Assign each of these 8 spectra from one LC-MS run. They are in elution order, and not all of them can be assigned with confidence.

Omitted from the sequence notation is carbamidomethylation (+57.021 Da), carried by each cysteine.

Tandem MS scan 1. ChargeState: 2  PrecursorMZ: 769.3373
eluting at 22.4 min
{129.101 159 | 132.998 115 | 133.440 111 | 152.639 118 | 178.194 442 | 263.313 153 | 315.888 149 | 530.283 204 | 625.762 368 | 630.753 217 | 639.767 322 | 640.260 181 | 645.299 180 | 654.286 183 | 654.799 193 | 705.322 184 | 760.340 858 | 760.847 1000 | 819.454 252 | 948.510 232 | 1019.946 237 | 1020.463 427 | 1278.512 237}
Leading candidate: ETTGESCKDHFAR
Assignment confidence: fairly high
Theoretical neutral mass: 1536.6627 Da | Share of listed intensity explained: 44% | Bonds covered: 4 of 12 | From protein: Hyccin (HYCC1, Q9BYI3) | Order not shown by the fragments: E1-T2, T3-E5, S6-K8, H10-R13
Annotated peaks:
530.28 → y4
645.30 → y5
654.29 → y11 2+
760.34 → parent-H2O 2+
760.85 → parent-H2O 2+ isotope
1020.46 → y8

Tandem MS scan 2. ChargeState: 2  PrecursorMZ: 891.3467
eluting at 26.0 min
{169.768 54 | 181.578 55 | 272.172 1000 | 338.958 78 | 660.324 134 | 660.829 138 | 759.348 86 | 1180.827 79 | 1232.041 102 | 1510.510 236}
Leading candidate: KDDGDSMCGGPGMSDPR
Assignment confidence: low
Annotated peaks:
272.17 → y2
759.35 → y7
1510.51 → b15

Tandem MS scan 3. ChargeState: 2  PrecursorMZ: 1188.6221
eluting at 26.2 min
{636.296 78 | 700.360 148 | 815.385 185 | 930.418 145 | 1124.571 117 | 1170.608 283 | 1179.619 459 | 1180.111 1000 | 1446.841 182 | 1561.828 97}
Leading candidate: QRRPLRPQVVTDDDGQAPEAK
Assignment confidence: low
Annotated peaks:
700.36 → y7
815.39 → y8
930.42 → y9
1124.57 → y20 2+
1179.62 → parent-H2O 2+
1180.11 → parent-NH3 2+
1446.84 → b12
1561.83 → b13

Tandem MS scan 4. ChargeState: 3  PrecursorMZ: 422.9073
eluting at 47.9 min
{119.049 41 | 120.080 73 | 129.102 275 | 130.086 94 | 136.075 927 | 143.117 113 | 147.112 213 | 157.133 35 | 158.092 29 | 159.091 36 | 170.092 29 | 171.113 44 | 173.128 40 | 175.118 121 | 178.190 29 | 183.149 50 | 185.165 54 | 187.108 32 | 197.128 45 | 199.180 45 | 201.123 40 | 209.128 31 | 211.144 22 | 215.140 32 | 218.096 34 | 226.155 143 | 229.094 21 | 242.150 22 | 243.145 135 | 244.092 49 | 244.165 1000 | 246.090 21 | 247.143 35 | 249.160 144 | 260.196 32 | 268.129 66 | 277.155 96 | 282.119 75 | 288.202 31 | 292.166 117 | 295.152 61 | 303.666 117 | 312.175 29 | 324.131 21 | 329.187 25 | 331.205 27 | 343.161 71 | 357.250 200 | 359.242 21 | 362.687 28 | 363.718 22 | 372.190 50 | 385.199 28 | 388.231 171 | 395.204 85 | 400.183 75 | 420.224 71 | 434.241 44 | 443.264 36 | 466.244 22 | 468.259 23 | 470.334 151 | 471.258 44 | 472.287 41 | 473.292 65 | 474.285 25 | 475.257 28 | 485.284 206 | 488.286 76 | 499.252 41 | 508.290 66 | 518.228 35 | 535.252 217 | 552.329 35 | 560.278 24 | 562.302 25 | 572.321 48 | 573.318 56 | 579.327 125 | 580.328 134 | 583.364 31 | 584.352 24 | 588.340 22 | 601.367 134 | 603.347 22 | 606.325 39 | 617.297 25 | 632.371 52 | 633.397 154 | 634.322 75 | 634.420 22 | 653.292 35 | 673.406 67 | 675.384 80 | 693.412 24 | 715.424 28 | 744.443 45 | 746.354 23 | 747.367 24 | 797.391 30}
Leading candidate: YKQDVYLLPK
Assignment confidence: high
Theoretical neutral mass: 1265.7020 Da | Share of listed intensity explained: 55% | Bonds covered: 9 of 9 | Order not shown by the fragments: none
Annotated peaks:
129.10 → y1-H2O
130.09 → y1-NH3
136.08 → imm(Y)
147.11 → y1
183.15 → int. LP-CO
211.14 → int. LP
226.16 → y2-H2O
244.09 → int. QD
244.17 → y2
249.16 → int. YL-CO
268.13 → b4 2+
277.16 → int. YL
292.17 → b2
343.16 → int. QDV
357.25 → y3
372.19 → int. KQD
420.22 → b3
470.33 → y4
471.26 → int. KQDV
488.29 → y8 2+
518.23 → b4-NH3
535.25 → b4
552.33 → y9 2+
606.33 → a5
617.30 → b5-NH3
633.40 → y5
634.32 → b5
797.39 → b6
Probably mixed in: SGHLLAISPGGVR (3+, m/z 421.91): y1 175.12, b3 282.12, y4 388.23, b4 395.20, y5 485.28, b5 508.29, b6 579.33

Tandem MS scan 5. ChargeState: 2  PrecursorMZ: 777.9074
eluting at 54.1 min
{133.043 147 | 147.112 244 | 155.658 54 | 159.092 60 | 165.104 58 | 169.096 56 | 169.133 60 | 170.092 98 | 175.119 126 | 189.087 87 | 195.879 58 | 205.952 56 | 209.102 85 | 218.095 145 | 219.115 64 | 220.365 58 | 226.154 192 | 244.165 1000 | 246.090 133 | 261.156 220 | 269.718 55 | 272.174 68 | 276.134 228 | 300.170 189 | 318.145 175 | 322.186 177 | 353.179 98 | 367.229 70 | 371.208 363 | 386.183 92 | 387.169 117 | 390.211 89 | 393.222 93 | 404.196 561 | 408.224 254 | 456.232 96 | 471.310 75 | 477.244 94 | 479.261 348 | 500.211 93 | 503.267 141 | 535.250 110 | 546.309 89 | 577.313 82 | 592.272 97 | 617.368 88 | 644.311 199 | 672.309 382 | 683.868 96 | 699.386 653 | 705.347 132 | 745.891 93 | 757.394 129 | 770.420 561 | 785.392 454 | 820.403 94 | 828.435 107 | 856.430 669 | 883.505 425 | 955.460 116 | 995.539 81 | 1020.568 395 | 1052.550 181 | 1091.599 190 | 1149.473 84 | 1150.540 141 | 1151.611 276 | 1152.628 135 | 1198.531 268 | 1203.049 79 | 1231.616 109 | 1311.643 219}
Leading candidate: STFQAHLAPVVCPK
Assignment confidence: high
Theoretical neutral mass: 1553.8024 Da | Share of listed intensity explained: 65% | Bonds covered: 11 of 13 | From protein: Protein IMPACT (IMPACT, Q9P2X3) | Order not shown by the fragments: S1-T2, F3-Q4
Annotated peaks:
133.04 → imm(C(cam))
147.11 → y1
169.10 → int. AP
189.09 → b2
209.10 → int. AH
226.15 → y2-H2O
244.17 → y2
276.13 → int. FQ
318.15 → b3-H2O
322.19 → int. AHL
386.18 → y3-H2O
387.17 → y3-NH3
393.22 → int. AHLA
404.20 → y3
477.24 → b9 2+
503.27 → y4
535.25 → b5
546.31 → y10 2+
644.31 → a6
672.31 → b6
683.87 → y12 2+
699.39 → y6
757.39 → a7
770.42 → y7
785.39 → b7
828.44 → a8
856.43 → b8
883.51 → y8
1020.57 → y9
1052.55 → b10
1091.60 → y10
1151.61 → b11
1311.64 → b12

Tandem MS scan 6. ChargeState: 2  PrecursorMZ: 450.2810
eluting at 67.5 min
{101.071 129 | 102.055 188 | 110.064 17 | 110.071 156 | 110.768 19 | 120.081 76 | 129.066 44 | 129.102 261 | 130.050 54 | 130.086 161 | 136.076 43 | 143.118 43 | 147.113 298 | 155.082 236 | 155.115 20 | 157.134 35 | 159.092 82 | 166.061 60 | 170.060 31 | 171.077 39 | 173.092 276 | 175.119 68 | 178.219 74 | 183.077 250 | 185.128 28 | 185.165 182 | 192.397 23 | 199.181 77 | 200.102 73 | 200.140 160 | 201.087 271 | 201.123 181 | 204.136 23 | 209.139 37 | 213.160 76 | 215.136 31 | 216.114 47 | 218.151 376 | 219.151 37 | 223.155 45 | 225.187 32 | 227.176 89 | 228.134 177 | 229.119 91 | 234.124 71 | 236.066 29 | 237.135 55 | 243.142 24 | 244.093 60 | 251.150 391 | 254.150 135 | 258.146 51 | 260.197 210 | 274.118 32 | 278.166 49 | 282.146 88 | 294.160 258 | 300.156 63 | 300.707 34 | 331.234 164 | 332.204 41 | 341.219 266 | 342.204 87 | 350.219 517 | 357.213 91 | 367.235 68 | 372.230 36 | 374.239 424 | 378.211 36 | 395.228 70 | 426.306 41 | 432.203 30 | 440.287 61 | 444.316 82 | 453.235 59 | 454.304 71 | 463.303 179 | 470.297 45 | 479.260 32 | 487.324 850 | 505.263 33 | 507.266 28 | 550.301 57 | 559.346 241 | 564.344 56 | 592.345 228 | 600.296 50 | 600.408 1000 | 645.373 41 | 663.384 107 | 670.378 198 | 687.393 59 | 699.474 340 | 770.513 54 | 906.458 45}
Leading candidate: EAVLLNLK
Assignment confidence: high
Theoretical neutral mass: 898.5488 Da | Share of listed intensity explained: 45% | Bonds covered: 7 of 7 | From protein: Large ribosomal subunit protein mL44 (MRPL44, Q9H9J2) | Order not shown by the fragments: none
Annotated peaks:
102.06 → a1
129.10 → y1-H2O
130.09 → y1-NH3
147.11 → y1
173.09 → a2
183.08 → b2-H2O
201.09 → b2
260.20 → y2
282.15 → b3-H2O
300.16 → b3
300.71 → y5 2+
341.22 → int. LLN
357.21 → y3-NH3
374.24 → y3
395.23 → b4-H2O
440.29 → int. VLLN
454.30 → int. LLNL
470.30 → y4-NH3
487.32 → y4
600.41 → y5
699.47 → y6
770.51 → y7

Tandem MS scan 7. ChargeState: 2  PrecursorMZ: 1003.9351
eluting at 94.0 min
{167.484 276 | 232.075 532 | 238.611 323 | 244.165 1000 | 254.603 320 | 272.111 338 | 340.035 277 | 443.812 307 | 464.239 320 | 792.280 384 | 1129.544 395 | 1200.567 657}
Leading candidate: ACMDDTIAYMNNYSIPK
Assignment confidence: fairly high
Theoretical neutral mass: 2005.8584 Da | Share of listed intensity explained: 50% | Bonds covered: 4 of 16 | From protein: Cyclic nucleotide-gated channel beta-3 (CNGB3, Q9NQW8) | Order not shown by the fragments: A1-C2, M3-I7, Y9-I15, P16-K17
Annotated peaks:
232.08 → b2
244.17 → y2
1129.54 → y9
1200.57 → y10

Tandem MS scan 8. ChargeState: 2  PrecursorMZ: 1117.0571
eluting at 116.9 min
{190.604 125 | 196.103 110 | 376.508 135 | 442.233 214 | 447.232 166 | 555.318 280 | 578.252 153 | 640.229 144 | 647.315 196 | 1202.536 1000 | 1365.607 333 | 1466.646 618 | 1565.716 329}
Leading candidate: EALAGLLVTYPNSQEAENWK
Assignment confidence: fairly high
Theoretical neutral mass: 2232.1063 Da | Share of listed intensity explained: 82% | Bonds covered: 8 of 19 | From protein: Microtubule-actin cross-linking factor 1, isoforms 1/2/3/4/5 (MACF1, Q9UPN3) | Order not shown by the fragments: E1-G5, P11-E15, A16-E17, N18-K20
Annotated peaks:
442.23 → b5
447.23 → y3
555.32 → b6
647.32 → y5
1202.54 → y10
1365.61 → y11
1466.65 → y12
1565.72 → y13

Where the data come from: Sample organism: Homo sapiens. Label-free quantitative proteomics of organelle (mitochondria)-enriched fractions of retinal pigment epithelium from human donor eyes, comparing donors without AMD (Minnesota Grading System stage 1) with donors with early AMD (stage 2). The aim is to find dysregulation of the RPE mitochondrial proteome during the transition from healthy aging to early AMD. Sample conditions: material: retinal pigment epithelium, organelle-enriched fraction; clinical group: no AMD (Minnesota Grading System stage 1). enzyme=trypsin. The instrument used was Orbitrap Fusion Lumos.